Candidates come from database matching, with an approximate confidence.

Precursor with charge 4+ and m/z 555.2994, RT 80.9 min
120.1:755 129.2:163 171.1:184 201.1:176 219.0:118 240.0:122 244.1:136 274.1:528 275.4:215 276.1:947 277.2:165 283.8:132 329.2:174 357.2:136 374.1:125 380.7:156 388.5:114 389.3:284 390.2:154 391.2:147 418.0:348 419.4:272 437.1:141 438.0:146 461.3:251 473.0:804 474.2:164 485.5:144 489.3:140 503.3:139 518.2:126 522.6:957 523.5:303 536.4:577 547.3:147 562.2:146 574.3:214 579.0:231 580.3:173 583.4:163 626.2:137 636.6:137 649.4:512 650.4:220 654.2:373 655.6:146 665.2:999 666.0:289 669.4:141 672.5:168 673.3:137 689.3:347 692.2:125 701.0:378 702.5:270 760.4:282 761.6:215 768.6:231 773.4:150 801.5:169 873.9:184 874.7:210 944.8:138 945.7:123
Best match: EDVKEAFAGDIVALAGLKDTR, very high, 99%
Modifications: none | Formula: C97H160N26O33 | Calculated monoisotopic mass: 2217.1641 Da | Precursor error: +2.0 ppm | Share of listed intensity explained: 37% | Cleavages seen: 9 of 20 | Taxon: Methylorubrum extorquens
Peak annotations:
276.1  y2
689.3  y6
760.4  y7
473.0  y9++
522.6  y10++
579.0  y11++
636.6  y12++
665.2  y13++
873.9  y17++
374.1  y3-NH3
654.2  b6-H2O
120.1  imm(F)

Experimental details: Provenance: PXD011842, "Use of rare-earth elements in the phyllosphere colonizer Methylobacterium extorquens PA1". Sampled organism(s): Methylorubrum extorquens PA1. Enzyme: trypsin. Mass spectrometer Orbitrap Fusion, fragmentation HCD. Fragment m/z values are accurate only to about 0.5.